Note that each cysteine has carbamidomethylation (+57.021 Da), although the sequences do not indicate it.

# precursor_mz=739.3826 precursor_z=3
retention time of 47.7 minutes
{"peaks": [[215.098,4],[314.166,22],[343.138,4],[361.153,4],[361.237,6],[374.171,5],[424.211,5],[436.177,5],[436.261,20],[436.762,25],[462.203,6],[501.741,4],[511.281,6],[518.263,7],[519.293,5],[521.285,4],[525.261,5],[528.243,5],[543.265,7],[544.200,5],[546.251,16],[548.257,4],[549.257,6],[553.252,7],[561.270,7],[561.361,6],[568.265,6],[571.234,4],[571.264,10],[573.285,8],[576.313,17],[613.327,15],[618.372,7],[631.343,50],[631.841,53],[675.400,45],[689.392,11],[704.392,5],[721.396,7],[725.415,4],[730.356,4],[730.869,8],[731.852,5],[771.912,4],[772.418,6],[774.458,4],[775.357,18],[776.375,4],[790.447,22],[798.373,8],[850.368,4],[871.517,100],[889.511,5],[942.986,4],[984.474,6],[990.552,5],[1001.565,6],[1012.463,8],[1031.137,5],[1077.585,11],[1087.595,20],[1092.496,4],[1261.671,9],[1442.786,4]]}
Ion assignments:
b2: 215.098
b3: 314.166
MTQ-H2O internal: 343.138
MTQ internal: 361.153
y3: 361.237
y9²⁺: 436.261
PVGGTV internal: 511.281
b5-H2O: 528.243
b5: 546.251
y5: 561.361
PASVSE internal: 571.264
y6: 618.372
y7: 675.400
y15²⁺: 721.396
y16²⁺: 771.912
y16²⁺ iso1: 772.418
y8: 774.458
b7: 775.357
y9: 871.517
y19-H2O²⁺: 942.986
b10-H2O: 1012.463
y11: 1087.595
Best hit: DVVMTQTPASVSEPVGGTVTIK [fairly high]
Calculated mass: 2215.1406 Da | Error: -6.6 ppm | Explained intensity: 46% | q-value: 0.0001 | Neutral mass: 2215.126 Da

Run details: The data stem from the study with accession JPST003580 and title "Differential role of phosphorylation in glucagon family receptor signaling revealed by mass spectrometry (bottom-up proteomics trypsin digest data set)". organism=Homo sapiens. Recorded for this sample: strain: FreeStyle 293-F; material: cells; treatment: vehicle (DMSO); time: 10 min. Digested with trypsin.